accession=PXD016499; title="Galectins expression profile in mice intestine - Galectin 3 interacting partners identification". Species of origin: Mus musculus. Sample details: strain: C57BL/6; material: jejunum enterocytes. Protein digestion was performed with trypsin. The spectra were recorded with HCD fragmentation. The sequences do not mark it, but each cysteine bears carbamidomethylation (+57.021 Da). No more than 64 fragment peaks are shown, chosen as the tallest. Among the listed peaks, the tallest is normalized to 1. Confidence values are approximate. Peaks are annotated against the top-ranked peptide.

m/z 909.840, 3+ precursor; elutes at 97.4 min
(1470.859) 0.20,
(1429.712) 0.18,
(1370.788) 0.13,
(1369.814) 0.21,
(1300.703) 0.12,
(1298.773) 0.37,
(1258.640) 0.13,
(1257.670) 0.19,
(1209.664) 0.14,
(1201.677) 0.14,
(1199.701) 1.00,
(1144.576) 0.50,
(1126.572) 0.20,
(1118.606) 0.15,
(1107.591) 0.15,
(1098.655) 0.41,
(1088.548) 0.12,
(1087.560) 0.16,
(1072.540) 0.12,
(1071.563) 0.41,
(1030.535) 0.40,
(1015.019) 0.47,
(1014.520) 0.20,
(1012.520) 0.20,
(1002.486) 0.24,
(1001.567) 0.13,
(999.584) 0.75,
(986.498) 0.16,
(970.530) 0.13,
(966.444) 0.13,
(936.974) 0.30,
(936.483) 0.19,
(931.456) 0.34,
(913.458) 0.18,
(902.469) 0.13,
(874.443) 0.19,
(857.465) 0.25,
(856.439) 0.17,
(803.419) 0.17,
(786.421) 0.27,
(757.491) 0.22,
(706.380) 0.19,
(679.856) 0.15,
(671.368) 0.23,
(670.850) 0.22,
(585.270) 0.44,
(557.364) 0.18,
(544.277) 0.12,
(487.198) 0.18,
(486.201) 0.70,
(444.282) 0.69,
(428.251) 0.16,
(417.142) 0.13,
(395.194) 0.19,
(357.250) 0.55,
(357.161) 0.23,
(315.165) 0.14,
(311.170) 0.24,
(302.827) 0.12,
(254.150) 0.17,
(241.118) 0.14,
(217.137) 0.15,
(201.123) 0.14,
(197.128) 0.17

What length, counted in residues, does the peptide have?
Peptide length = 30 residues.

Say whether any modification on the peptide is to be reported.
No modification to report.

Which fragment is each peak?
y3 (357.25), y4 (444.28), y5 (557.36), y7 (757.49), y9 (999.58), y10 (1098.66), y11 (1199.70), y12 (1298.77), y13 (1369.81), y14 (1470.86), b4 (315.17), b5 (428.25), b11 (874.44), b12 (931.46), b13 (1030.54), b14 (1087.56), b15 (1144.58), b16 (1257.67), b11-H2O (856.44), b12-H2O (913.46), b13-H2O (1012.52), b15-H2O (1126.57), int VT (201.12)

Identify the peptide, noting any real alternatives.
TGVGLGGFGGAGVGGITAVTVNQSLLSPLK (confidence 99%)